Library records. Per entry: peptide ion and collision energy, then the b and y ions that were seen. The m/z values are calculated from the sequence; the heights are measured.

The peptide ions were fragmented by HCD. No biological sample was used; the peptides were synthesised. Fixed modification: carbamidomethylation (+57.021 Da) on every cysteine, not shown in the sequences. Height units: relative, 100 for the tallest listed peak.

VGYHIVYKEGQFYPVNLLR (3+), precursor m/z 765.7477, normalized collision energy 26
- 157.10=1 <b2>
- 175.12=8 <y1>
- 229.11=1 <b4++>
- 288.20=2 <y2>
- 320.16=1 <b3>
- 356.23=15 <y6++>
- 401.29=2 <y3>
- 437.76=5 <y7++>
- 457.22=24 <b4>
- 480.77=1 <b8++>
- 515.33=5 <y4>
- 545.29=6 <b9++>
- 570.30=31 <b5>
- 573.80=3 <b10++>
- 614.40=5 <y5>
- 637.83=9 <b11++>
- 668.36=2 <y11++>
- 669.37=22 <b6>
- 711.45=100 <y6>
- 732.40=10 <y12++>
- 792.90=27 <b13++>
- 813.94=17 <y13++>
- 832.44=14 <b7>
- 841.42=1 <b14++>
- 863.47=33 <y14++>
- 874.51=35 <y7>
- 890.96=1 <b15++>
- 920.01=24 <y15++>
- 960.53=3 <b8>
- 988.54=6 <y16++>
- 1021.58=21 <y8>
- 1089.57=3 <b9>
- 1098.58=1 <y18++>
- 1149.64=3 <y9>
- 1206.66=4 <y10>
- 1274.65=2 <b11>
- 1335.71=3 <y11>
- 1421.72=2 <b12>

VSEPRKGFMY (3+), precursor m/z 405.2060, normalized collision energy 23
- 182.08=8 <y1>
- 187.11=2 <b2>
- 313.12=1 <y2>
- 316.15=1 <b3>
- 449.73=15 <y7++>
- 451.25=1 <b8++>
- 514.26=7 <y8++>
- 516.77=3 <b9++>
- 557.77=100 <y9++>
- 898.46=2 <y7>
- 901.49=1 <b8>

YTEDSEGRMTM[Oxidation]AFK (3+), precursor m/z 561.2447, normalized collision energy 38
- 147.11=100 <y1>
- 183.11=3 <y3++>
- 265.12=23 <b2>
- 294.18=63 <y2>
- 365.22=18 <y3>
- 394.16=3 <b3>
- 479.24=11 <y8++>
- 509.19=5 <b4>
- 512.25=8 <y4>
- 543.76=6 <y9++>
- 587.27=21 <y10++>
- 613.30=18 <y5>
- 644.79=17 <y11++>
- 709.31=22 <y12++>
- 744.34=5 <y6>
- 759.83=19 <y13++>
- 957.46=4 <y8>
- 1173.54=4 <y10>
- 1288.57=5 <y11>

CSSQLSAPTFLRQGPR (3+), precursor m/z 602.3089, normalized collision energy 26
- 175.12=4 <y1>
- 248.07=18 <b2>
- 335.10=4 <b3>
- 463.16=7 <b4>
- 536.31=13 <y9++>
- 571.83=19 <y10++>
- 576.24=4 <b5>
- 615.34=100 <y11++>
- 671.88=49 <y12++>
- 735.91=26 <y13++>
- 779.43=69 <y14++>
- 822.94=21 <y15++>

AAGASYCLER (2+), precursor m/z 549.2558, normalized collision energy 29
- 136.07=26 <Imm-Y>
- 143.08=45 <b2>
- 175.12=21 <y1>
- 200.10=48 <b3>
- 271.14=25 <b4>
- 304.16=8 <y2>
- 358.17=8 <b5>
- 370.67=3 <y5++>
- 414.19=22 <y6++>
- 417.25=9 <y3>
- 449.71=8 <y7++>
- 478.22=19 <y8++>
- 513.74=25 <y9++>
- 521.24=11 <b6>
- 577.28=45 <y4>
- 740.34=50 <y5>
- 827.37=100 <y6>
- 898.41=19 <y7>
- 955.43=85 <y8>
- 1026.47=6 <y9>

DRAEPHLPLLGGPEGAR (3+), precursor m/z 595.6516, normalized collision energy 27
- 175.12=2 <y1>
- 265.14=1 <y5++>
- 272.14=1 <b2>
- 293.65=1 <y6++>
- 303.18=4 <y3>
- 343.17=1 <b3>
- 353.67=100 <b6++>
- 378.70=2 <y8++>
- 410.21=58 <b7++>
- 432.22=1 <y4>
- 458.74=10 <b8++>
- 472.22=18 <b4>
- 483.77=80 <y10++>
- 515.28=29 <b9++>
- 529.27=6 <y5>
- 540.31=9 <y11++>
- 569.27=7 <b5>
- 571.82=14 <b10++>
- 586.29=14 <y6>
- 600.33=6 <b11++>
- 608.84=1 <y12++>
- 628.84=4 <b12++>
- 643.32=54 <y7>
- 657.37=8 <y13++>
- 706.33=30 <b6>
- 741.89=1 <b14++>
- 756.40=38 <y8>
- 757.41=15 <y15++>
- 770.40=1 <b15++>
- 805.92=1 <b16++>
- 819.41=61 <b7>
- 869.48=10 <y9>
- 966.54=77 <y10>
- 1029.55=1 <b9>
- 1079.62=3 <y11>

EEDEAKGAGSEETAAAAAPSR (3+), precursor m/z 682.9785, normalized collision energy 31
- 175.12=8 <y1>
- 259.09=15 <b2>
- 286.66=2 <y6++>
- 322.18=3 <y7++>
- 359.20=35 <y3>
- 374.12=3 <b3>
- 430.24=49 <y4>
- 501.28=95 <y5>
- 552.23=4 <b11++>
- 572.32=100 <y6>
- 574.20=4 <b5>
- 616.75=11 <b12++>
- 643.35=99 <y7>
- 667.27=13 <b13++>
- 702.29=6 <b6>
- 702.79=10 <b14++>
- 714.39=43 <y8>
- 738.31=5 <b15++>
- 815.44=17 <y9>
- 830.35=7 <b8>
- 894.92=5 <y19++>
- 944.48=7 <y10>
- 974.41=7 <b10>
- 1103.45=7 <b11>
- 1232.49=9 <b12>

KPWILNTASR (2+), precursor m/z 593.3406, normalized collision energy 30
- 175.12=11 <y1>
- 226.15=37 <b2>
- 262.15=2 <y2>
- 333.19=4 <y3>
- 412.23=15 <b3>
- 434.24=7 <y4>
- 480.77=4 <y8++>
- 525.32=14 <b4>
- 529.29=100 <y9++>
- 548.28=23 <y5>
- 638.40=5 <b5>
- 661.36=68 <y6>
- 774.45=75 <y7>
- 960.53=98 <y8>
- 1057.58=95 <y9>

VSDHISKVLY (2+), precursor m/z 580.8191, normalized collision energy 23
- 182.08=13 <y1>
- 187.11=2 <b2>
- 295.17=26 <y2>
- 302.13=1 <b3>
- 384.21=1 <b7++>
- 394.23=2 <y3>
- 430.26=11 <y7++>
- 433.74=10 <b8++>
- 439.19=9 <b4>
- 487.77=10 <y8++>
- 490.28=100 <b9++>
- 531.28=14 <y9++>
- 552.28=15 <b5>
- 609.36=13 <y5>
- 639.31=4 <b6>
- 722.44=7 <y6>
- 767.40=11 <b7>
- 859.50=3 <y7>
- 866.47=28 <b8>
- 974.53=2 <y8>
- 979.56=13 <b9>

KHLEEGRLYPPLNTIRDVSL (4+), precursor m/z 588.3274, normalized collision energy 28
- 110.07=3 <Imm-H>
- 127.09=3 <b3+++>
- 132.10=35 <y1>
- 219.13=25 <y2>
- 266.16=5 <b2>
- 376.20=17 <b9+++>
- 408.56=24 <b10+++>
- 440.91=2 <b11+++>
- 478.60=1 <b12+++>
- 516.62=2 <b13+++>
- 550.30=5 <b14+++>
- 563.80=100 <b9++>
- 589.33=15 <y5>
- 612.33=33 <b10++>
- 637.33=2 <b5>
- 640.03=3 <b16+++>
- 660.86=6 <b11++>
- 678.37=18 <b17+++>
- 702.41=19 <y6>
- 711.39=34 <b18+++>
- 717.40=30 <b12++>
- 740.40=58 <b19+++>
- 741.40=12 <y19+++>
- 774.42=15 <b13++>
- 803.46=19 <y7>
- 824.94=4 <b14++>
- 917.51=26 <y8>
- 1126.60=4 <b9>

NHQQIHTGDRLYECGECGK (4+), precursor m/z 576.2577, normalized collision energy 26
- 147.11=15 <y1>
- 252.11=46 <b2>
- 364.16=12 <y3>
- 379.69=39 <b6++>
- 430.21=20 <b7++>
- 508.23=16 <b4>
- 531.59=10 <b13+++>
- 561.24=32 <y14+++>
- 621.31=24 <b5>
- 636.28=11 <y10++>
- 641.62=10 <y16+++>
- 646.96=8 <b16+++>
- 684.31=72 <y17+++>
- 710.26=12 <y6>
- 722.30=33 <y12++>
- 729.99=13 <y18+++>
- 772.83=100 <y13++>
- 841.36=34 <y14++>
- 897.90=10 <y15++>
- 969.93=7 <b16++>

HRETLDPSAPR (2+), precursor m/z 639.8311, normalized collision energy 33
- 175.12=3 <y1>
- 272.17=2 <y2>
- 294.17=4 <b2>
- 343.21=1 <y3>
- 423.21=1 <b3>
- 527.29=100 <y5>
- 571.30=1 <y10++>
- 752.37=77 <b6>
- 856.45=1 <y8>
- 985.49=4 <y9>
- 1007.49=3 <b9>

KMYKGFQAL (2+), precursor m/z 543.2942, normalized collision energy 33
- 132.10=85 <y1>
- 203.14=53 <y2>
- 413.73=20 <y7++>
- 423.21=32 <b3>
- 551.30=26 <b4>
- 663.38=23 <y6>
- 826.45=100 <y7>
- 883.45=49 <b7>
- 954.49=27 <b8>
- 957.49=49 <y8>

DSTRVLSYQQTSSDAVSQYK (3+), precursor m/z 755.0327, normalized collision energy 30
- 147.11=22 <y1>
- 310.18=22 <y2>
- 438.23=15 <y3>
- 460.22=13 <b4>
- 461.74=15 <b8++>
- 525.27=84 <y4>
- 559.28=18 <b5>
- 589.79=34 <b10++>
- 624.34=22 <y5>
- 672.37=85 <b6>
- 695.37=22 <y6>
- 759.40=96 <b7>
- 810.40=26 <y7>
- 897.43=63 <y8>
- 922.46=88 <b8>
- 984.46=100 <y9>
- 1050.52=66 <b9>
- 1085.51=74 <y10>
- 1178.58=31 <b10>
- 1213.57=17 <y11>